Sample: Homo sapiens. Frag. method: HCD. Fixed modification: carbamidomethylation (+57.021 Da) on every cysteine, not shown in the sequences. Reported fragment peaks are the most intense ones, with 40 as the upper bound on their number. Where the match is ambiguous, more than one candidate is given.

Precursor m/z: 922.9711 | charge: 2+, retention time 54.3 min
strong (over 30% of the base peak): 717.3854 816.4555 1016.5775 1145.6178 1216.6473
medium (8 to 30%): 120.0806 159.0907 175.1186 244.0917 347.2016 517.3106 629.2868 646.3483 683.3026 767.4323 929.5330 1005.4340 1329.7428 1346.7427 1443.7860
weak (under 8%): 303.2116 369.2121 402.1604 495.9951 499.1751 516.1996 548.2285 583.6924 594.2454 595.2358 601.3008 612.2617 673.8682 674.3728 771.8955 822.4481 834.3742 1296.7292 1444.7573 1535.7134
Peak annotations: 175.12 (y1 +R); 347.20 (y3 +AT); 517.31 (y5 +GL); 646.35 (y6 +E); 717.39 (y7 +A); 816.46 (y8 +V); 929.53 (y9 +L); 1016.58 (y10 +S); 1145.62 (y11 +E); 1216.65 (y12 +A); 1329.74 (y13 +I); 1443.79 (y14 +N); 402.16 (b4); 516.20 (b5 +N); 629.29 (b6 +I); 499.18 (b5-NH3); 612.26 (b6-NH3); 683.30 (b7-NH3); 244.09 (internal EN)
Peptide call: TNGENIAESLVAEGLATR
How sure: high
Mods: none | Monoisotopic mass: 1843.9276 Da | Error: +0.0 ppm | Backbone bonds with an ion: 12 of 17 | Source protein: Staphylococcal nuclease domain-containing protein 1 (SND1, Q7KZF4) | Observed mass: 1843.928 Da